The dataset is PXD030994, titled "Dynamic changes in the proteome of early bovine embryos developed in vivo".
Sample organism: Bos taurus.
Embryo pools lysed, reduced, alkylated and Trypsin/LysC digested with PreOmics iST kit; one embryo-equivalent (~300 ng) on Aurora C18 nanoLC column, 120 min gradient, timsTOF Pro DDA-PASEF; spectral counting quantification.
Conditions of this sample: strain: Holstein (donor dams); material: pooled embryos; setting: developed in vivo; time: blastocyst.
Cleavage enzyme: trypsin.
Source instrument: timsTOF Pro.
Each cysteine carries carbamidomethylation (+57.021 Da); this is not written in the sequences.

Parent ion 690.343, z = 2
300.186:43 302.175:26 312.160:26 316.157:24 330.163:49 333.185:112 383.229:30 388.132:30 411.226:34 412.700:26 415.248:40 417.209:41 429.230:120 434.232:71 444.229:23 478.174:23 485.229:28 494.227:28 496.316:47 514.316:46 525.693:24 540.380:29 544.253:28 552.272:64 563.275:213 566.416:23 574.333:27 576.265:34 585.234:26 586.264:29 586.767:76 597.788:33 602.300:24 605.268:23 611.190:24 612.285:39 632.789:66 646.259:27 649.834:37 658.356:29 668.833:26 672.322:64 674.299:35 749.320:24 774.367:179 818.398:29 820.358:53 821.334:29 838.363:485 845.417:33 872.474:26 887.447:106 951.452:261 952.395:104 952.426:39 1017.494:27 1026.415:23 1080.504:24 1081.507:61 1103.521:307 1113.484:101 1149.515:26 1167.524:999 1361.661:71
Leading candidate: LVSEIM(ox)QETGTR
Conf.: very strong, 99%
Share of listed intensity explained: 66%; Backbone bonds with an ion: 7 of 11; Taxon: Bos taurus; Observed mass: 1378.671 Da
Identified fragments:
y10 1167.524
y7 838.363
y10-CH4SO 1103.521
y8 951.452
y5 563.275
y7-CH4SO 774.367
b4 429.230
y3 333.185
y8-CH4SO 887.447
y4 434.232
y7-H2O 820.358
internal-SEI 330.163
b3 300.186
y4-NH3 417.209
y6-NH3 674.299
b4-H2O 411.226
y7-NH3 821.334
y10-H2O 1149.515
y3-NH3 316.157
y9 1080.504